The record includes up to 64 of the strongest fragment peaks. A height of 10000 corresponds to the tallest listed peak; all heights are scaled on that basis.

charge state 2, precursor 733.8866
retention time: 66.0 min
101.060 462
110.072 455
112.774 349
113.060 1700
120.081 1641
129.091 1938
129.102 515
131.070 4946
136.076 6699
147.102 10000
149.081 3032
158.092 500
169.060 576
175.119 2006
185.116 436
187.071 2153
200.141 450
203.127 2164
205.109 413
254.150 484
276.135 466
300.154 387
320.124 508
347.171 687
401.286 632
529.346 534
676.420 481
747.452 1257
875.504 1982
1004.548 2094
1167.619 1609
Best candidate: EGLYEQAFQLLR, confident
Mods: none; Calculated monoisotopic mass: 1465.7565 Da; Error: +1.4 ppm; Intensity explained: 46%; Backbone bonds with an ion: 9 of 11; Neutral mass: 1465.759 Da; Residues whose order the peaks leave open: E1-G2
Peak identities: immonium F = 120.081 | immonium Y = 136.076 | y1-NH3 = 158.092 | b2-H2O = 169.060 | y1 = 175.119 | b2 = 187.071 | internal FQ = 276.135 | b3 = 300.154 | internal QAF = 347.171 | y3 = 401.286 | y4 = 529.346 | y5 = 676.420 | y6 = 747.452 | y7 = 875.504 | y8 = 1004.548 | y9 = 1167.619

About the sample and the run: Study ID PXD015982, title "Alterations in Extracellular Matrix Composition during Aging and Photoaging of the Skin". Source species: Homo sapiens. Sample details: material: skin, hip; extract: cellular fraction (NaCl/CHAPS). The enzyme used for digestion was trypsin. Mass spectrometer: LTQ Orbitrap Velos.